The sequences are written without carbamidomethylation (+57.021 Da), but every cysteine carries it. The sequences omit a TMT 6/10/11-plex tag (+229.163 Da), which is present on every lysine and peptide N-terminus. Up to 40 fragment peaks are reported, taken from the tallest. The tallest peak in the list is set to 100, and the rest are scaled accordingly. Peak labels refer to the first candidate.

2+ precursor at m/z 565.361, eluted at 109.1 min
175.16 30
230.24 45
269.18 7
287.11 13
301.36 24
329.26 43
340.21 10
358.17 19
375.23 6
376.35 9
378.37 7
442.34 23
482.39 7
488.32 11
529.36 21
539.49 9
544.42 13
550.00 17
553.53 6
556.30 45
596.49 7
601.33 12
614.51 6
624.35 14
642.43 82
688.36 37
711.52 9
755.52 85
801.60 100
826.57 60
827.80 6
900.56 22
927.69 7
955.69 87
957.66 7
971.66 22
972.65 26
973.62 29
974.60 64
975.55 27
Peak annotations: 175.16 y_1 | 287.11 y_2-NH3 | 301.36 y_5++ or a_1 | 329.26 b_1 | 358.17 y_3-NH3 | 375.23 y_3 | 442.34 b_2 | 488.32 y_4 | 529.36 b_3 | 556.30 precursor-H2O++ | 601.33 y_5 | 614.51 a_4 | 624.35 b_4-H2O | 642.43 b_4 | 688.36 y_6 | 755.52 b_5 | 801.60 y_7 | 826.57 b_6 | 927.69 a_7 | 955.69 b_7
Candidates:
1. VLSLIAER, probability 0.99
Formula: C48[13C]4H93N12[15N]O14
Monoisotopic mass: 1128.7069 Da
Matched intensity: 67%
Cleavages seen: 7 of 7
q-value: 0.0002
Species: Paratrimastix pyriformis
Precursor neutral mass: 1128.707 Da

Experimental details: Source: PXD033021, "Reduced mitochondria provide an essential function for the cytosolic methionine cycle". Organism of origin: Paratrimastix pyriformis. Sample conditions: material: cells; tmt channels: differential centrifugation subcellular fractions (LOPIT). Digestion: trypsin. Tandem mass spectra were obtained on Orbitrap Fusion by means of CID fragmentation. Expect fragment mass errors of up to 0.5 m/z.